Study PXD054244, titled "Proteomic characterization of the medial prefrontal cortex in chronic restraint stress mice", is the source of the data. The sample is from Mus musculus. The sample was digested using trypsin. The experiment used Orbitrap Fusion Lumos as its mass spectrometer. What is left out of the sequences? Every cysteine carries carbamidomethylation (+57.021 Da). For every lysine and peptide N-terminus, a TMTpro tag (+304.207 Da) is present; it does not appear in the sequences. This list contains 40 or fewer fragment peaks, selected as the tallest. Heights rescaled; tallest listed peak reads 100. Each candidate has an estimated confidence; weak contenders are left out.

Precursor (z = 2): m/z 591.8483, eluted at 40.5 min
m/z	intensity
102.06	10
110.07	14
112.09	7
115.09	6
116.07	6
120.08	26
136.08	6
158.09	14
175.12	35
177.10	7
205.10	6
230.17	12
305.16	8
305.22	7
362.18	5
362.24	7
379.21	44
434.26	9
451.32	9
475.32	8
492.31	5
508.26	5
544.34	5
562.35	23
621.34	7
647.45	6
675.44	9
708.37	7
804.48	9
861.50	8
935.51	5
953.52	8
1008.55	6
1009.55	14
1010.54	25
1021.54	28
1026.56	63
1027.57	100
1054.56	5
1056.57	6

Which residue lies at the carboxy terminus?
R = arginine.

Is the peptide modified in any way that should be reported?
No, none.

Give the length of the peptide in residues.
Residues: 8.

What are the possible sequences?
- GLSIEGFR (confidence 0.99)

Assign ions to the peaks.
imm(E): 102.06
imm(R-NH3): 112.09
imm(F): 120.08
y1-NH3: 158.09
y1: 175.12
y2-NH3: 305.16
whole tag: 305.22
y3-NH3: 362.18
b1: 362.24
y3: 379.21
b2: 475.32
y4: 508.26
b3-H2O: 544.34
b3: 562.35
y5: 621.34
a4: 647.45
b4: 675.44
y6: 708.37
b5: 804.48
b6: 861.50

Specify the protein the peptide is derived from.
Inositol hexakisphosphate kinase 1 (Ip6k1, Q6PD10), residues 283 to 290.

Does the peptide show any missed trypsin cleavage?
Zero missed sites.

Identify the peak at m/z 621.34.
The peak at m/z 621.34 is assigned to y5, which represents the last 5 residues (IEGFR), charge 1+.